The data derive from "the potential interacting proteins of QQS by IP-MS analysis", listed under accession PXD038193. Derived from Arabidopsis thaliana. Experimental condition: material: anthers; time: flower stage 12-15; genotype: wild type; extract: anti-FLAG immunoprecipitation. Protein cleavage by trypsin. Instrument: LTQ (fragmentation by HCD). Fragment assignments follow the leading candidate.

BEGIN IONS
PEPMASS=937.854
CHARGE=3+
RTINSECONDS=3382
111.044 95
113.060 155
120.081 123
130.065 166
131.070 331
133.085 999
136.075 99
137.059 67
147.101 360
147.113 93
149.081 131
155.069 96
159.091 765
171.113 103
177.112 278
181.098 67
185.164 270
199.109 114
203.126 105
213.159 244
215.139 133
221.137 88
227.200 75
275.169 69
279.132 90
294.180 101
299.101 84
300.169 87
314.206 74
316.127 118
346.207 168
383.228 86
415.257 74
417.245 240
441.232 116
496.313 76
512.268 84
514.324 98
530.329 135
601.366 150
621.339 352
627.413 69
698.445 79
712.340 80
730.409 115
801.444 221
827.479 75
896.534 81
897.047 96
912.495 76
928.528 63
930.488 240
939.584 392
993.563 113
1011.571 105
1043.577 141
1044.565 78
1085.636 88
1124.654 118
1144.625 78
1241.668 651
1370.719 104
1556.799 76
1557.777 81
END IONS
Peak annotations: 147.113 is y1 +K; 275.169 is y2 +Q; 346.207 is y3 +A; 417.245 is y4 +A; 530.329 is y5 +L; 601.366 is y6 +A; 730.409 is y7 +E; 801.444 is y8 +A; 930.488 is y9 +E; 1043.577 is y10 +L; 1144.625 is y11 +T; 1241.668 is y12 +P; 621.339 is y12^2; 1370.719 is y13 +E; 1556.799 is y14 +W; 213.159 is b2 +IV; 314.206 is b3 +T; 514.324 is b5 +SL; 627.413 is b6 +L; 698.445 is b7 +A; 827.479 is b8 +E; 928.528 is b9 +T; 383.228 is b4-18; 496.313 is b5-18; 1011.571 is b10-18; 1124.654 is b11-18; 185.164 is a2; 171.113 is internal-PT-28; 181.098 is internal-PT-18; 199.109 is internal-PT; 215.139 is internal-TL; 300.169 is internal-LW; 316.127 is internal-WE; 415.257 is internal-TSLL; 441.232 is internal-EPTL; 512.268 is internal-PTLEA; 159.091 is Imm-W
Candidates, best first:
1) IVTSLLAETTLLWEPTLEAEALAAQK, probability 99%
Chemical formula: C128H211N29O41; Intensity explained: 56%; Backbone bonds with an ion: 21 of 25; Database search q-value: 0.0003; Specificity: one end was not made by the enzyme; Order not fixed by the main ion series: I1-V2, S4-L5, T10-L12